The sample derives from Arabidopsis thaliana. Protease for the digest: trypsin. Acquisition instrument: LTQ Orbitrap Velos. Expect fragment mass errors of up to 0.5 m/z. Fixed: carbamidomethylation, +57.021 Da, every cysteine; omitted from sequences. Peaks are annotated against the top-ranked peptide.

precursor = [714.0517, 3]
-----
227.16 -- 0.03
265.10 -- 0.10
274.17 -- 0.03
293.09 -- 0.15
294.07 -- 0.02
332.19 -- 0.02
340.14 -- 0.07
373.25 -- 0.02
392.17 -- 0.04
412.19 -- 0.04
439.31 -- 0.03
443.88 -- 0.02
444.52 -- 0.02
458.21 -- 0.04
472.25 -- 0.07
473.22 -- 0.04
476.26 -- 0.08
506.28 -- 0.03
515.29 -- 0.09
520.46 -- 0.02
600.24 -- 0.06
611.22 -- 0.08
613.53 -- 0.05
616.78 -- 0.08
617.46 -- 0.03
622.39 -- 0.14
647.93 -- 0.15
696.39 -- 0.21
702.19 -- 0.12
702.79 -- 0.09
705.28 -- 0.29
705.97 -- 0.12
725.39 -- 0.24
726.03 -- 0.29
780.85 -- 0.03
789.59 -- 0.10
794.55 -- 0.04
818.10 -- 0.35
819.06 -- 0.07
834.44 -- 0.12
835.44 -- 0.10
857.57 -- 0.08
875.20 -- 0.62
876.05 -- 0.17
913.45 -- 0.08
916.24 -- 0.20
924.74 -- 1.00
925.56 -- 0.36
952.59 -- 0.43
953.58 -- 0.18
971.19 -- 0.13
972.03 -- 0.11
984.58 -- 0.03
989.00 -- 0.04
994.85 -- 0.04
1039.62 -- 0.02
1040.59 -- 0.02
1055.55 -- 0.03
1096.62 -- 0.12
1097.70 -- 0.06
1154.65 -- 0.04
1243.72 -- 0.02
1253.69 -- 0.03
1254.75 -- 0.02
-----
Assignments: y5 at 600.24, y13^2 at 725.39, y14^2 +Q at 789.59, y15^2 +G at 818.10, y16^2 +N at 875.20, y17^2 +V at 924.74, y18^2 +E at 989.00, b2 +YE at 293.09, b3 +V at 392.17, a2 at 265.10
Potential peptides:
1) YEVNGQPLEVVLAKPQAER, 0.90
Elemental formula: C95H154N26O30 | Matched intensity: 36% | Bonds covered: 7 of 18 | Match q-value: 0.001 | Precursor neutral mass: 2139.133 Da | Stretches of unproven order: P7-K14, P15-R19